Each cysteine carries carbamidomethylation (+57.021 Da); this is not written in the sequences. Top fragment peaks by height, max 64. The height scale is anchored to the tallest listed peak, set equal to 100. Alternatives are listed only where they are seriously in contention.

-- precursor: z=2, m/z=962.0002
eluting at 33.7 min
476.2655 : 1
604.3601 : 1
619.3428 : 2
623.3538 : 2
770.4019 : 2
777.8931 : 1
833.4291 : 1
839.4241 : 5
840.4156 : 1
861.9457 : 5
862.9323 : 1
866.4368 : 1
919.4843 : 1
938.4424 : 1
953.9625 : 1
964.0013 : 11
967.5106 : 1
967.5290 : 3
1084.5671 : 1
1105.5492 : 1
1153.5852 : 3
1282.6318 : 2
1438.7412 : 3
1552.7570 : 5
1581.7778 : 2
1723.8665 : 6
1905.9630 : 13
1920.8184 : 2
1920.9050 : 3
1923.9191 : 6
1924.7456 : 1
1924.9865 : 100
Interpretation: SIGLNGVEGEKGYTTLER
P(correct): 0.99
Modifications: none; Chemical formula: C82H135N23O30; Share of listed intensity explained: 20%; Cleavages seen: 9 of 17
Matched peaks: 619.3428 -> y5; 623.3538 -> b7-H2O; 770.4019 -> b8; 833.4291 -> y15 2+; 839.4241 -> y7; 861.9457 -> y16 2+; 866.4368 -> b17-NH3 2+; 938.4424 -> b10-H2O; 967.5290 -> y8; 1084.5671 -> b11; 1153.5852 -> y10; 1282.6318 -> y11; 1438.7412 -> y13; 1552.7570 -> y14
Looks chimeric with: TEIFISESNGGADKPGFR, charge 2, m/z 962.98; its peaks: 476.2655 -> y4; 604.3601 -> y5; 1105.5492 -> y11; 1581.7778 -> y15

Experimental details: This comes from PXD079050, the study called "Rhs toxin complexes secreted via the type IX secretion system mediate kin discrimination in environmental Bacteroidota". In terms of species, the sample is from Chryseobacterium nematophagum. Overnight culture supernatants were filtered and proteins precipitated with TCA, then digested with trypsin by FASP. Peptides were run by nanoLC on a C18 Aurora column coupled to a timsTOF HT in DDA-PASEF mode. Experimental condition: material: culture supernatant (secreted proteins); time: overnight culture; extract: TCA precipitation. Protease: trypsin. The spectra were recorded on timsTOF HT.